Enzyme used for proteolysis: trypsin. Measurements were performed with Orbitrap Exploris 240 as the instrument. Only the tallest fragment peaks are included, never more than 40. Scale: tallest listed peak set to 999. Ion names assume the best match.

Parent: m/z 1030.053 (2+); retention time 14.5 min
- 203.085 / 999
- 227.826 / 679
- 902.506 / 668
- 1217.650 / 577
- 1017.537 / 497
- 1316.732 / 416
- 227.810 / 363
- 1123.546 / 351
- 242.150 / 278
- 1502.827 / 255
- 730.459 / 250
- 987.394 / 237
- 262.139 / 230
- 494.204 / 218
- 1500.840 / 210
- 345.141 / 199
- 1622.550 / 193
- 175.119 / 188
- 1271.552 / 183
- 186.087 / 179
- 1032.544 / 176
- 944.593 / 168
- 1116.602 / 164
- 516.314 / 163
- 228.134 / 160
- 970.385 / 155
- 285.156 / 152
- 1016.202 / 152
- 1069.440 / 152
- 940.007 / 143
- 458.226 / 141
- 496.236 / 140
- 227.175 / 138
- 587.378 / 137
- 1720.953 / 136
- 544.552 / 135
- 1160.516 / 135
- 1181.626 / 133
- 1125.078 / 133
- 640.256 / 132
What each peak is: 262.139 y2, 1500.840 y13, 345.141 b3, 944.593 y8, 458.226 b4, 587.378 y5
Assignment: QDTLTAELENPFILLVDK
P(correct): 0.90
Share of listed intensity explained: 11% | Cleavages seen: 6 of 17 | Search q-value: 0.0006 | Observed mass: 2058.091 Da | Order taken from the database: Q1-T3, A6-N10, P11-I13, L14-V16, D17-K18